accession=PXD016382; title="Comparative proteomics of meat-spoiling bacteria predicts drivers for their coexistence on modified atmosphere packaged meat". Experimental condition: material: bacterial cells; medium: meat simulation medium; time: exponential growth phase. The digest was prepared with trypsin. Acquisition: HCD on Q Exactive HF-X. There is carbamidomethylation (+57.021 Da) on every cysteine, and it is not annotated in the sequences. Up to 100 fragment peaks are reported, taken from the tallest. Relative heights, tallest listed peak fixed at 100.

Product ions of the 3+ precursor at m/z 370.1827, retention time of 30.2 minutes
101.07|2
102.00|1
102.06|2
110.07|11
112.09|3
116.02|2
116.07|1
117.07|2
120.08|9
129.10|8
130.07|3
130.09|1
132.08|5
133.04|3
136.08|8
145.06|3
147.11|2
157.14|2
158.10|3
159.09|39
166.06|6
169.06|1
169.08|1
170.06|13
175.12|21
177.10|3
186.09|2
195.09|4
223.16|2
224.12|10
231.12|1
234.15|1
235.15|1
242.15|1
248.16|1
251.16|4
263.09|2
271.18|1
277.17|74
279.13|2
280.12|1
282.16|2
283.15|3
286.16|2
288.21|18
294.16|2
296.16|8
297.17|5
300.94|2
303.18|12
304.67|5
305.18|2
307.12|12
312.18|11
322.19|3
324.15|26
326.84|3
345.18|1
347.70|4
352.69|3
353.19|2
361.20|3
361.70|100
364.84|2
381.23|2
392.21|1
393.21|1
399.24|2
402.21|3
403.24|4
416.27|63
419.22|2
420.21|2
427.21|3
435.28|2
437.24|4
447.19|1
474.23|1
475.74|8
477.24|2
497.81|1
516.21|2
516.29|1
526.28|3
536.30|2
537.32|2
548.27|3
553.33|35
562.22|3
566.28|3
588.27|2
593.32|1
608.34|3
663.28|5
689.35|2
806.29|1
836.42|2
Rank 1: SGQFYVN[Deamidated]HR
Certainty: moderate, 80%
Lower-ranked matches: something else (very weak, 20%)
Observed mass: 1107.526 Da
Fragment ions:
  175.12 y1 +R
  312.18 y2 +H
  427.21 y3 +N[Deamidated]
  526.28 y4 +V
  689.35 y5 +Y
  345.18 y5²⁺
  836.42 y6 +F
  145.06 b2 +SG
  158.10 y1-NH3
  474.23 y7-NH3²⁺
  117.07 a2
  101.07 Q immonium
  110.07 H immonium
  112.09 R-NH3 immonium
  120.08 F immonium
  136.08 Y immonium